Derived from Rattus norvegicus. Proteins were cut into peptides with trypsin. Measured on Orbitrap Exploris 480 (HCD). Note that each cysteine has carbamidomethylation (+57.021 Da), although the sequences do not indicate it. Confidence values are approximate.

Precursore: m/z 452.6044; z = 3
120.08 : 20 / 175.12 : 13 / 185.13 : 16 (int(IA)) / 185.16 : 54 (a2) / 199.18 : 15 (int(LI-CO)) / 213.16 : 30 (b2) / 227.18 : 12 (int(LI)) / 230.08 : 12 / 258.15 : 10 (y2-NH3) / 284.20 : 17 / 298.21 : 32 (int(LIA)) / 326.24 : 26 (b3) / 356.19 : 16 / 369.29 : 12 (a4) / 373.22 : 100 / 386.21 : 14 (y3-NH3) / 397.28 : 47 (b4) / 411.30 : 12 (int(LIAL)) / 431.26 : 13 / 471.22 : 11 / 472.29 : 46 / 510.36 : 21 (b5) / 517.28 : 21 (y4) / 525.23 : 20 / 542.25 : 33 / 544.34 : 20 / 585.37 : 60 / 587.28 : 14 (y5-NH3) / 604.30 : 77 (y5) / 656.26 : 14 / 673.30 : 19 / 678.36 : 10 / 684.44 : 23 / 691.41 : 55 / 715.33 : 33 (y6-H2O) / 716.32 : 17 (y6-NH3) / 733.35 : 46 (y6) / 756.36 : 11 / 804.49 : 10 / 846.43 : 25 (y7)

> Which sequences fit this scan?
VLIALLESNQQK (fairly confident)

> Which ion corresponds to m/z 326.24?
The ion b3 accounts for m/z 326.24: the first 3 residues (VLI), charge 1+.

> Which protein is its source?
Serine--tRNA ligase, mitochondrial (Sars2, D3ZM09), residues 460 to 471.